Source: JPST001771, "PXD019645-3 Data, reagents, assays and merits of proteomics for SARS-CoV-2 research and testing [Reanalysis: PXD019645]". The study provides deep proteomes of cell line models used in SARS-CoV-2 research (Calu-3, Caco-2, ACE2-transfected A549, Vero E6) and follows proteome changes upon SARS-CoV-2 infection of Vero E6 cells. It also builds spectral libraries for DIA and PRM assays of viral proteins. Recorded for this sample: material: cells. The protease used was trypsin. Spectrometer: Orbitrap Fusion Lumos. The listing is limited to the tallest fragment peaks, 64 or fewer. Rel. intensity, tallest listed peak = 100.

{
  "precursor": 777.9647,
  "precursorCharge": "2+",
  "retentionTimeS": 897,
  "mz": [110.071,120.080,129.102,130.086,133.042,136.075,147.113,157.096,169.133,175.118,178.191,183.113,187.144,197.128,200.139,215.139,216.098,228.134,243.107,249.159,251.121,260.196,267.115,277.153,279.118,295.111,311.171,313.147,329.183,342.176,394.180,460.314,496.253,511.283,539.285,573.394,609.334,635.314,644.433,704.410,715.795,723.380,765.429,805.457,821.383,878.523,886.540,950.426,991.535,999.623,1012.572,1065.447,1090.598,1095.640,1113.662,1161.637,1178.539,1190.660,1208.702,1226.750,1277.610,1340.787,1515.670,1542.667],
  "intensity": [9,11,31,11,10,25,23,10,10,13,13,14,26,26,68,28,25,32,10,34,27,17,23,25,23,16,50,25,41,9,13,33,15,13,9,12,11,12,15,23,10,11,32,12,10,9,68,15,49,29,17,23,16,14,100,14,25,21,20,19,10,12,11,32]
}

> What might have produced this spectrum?
ITNININQALSILK
ID confidence: high
Other contenders: ITNININQALSLLK (very low)

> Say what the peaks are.
129.102: y1-H2O, 130.086: y1-NH3, 147.113: y1, 187.144: a2, 197.128: b2-H2O, 215.139: b2, 260.196: y2, 311.171: b3-H2O, 329.183: b3, 342.176: int NIN, 460.314: y4, 539.285: b5-NH3, 573.394: y5, 644.433: y6, 765.429: b7-H2O, 886.540: y8, 999.623: y9, 1095.640: y10-H2O, 1113.662: y10, 1226.750: y11, 1340.787: y12

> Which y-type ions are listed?
y1, y2, y4, y5, y6, y8, y9, y10, y11 and y12.